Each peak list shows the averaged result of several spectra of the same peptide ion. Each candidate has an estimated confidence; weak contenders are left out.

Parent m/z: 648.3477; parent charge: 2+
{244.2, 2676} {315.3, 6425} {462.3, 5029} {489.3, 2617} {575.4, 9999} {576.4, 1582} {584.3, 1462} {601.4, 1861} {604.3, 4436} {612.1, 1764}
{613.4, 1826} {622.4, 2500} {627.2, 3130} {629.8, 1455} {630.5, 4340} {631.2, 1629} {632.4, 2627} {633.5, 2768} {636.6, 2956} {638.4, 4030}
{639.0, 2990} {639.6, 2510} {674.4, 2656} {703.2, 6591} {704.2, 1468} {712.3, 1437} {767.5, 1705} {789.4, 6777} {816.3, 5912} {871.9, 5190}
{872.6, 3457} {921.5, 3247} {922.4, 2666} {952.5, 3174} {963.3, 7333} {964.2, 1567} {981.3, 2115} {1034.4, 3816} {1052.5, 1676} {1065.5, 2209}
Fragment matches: {"y2 +PK": 244.2, "y3 +A": 315.3, "y4 +F": 462.3, "y5 +L": 575.4, "y6 +V": 674.4, "y7 +D": 789.4, "y8 +Y": 952.5, "y9 +L": 1065.5, "b5": 622.4, "b9": 1052.5, "b4-18": 489.3, "b5-18": 604.3, "y5 isotope": 576.4}
Possible peptides:
* ETLYDVLFAPK (confidence 0.99)
PTMs: none
Molecular formula: C62H94N12O18
Monoisotopic mass: 1294.6809 Da
Matched intensity: 39%
Taxon: Schizosaccharomyces pombe
Residues whose order the peaks leave open: E1-T2, P10-K11

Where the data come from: Biological source: Schizosaccharomyces pombe. Acquired with CID fragmentation. Fragments were measured at unit resolution, so match them within 0.5 m/z.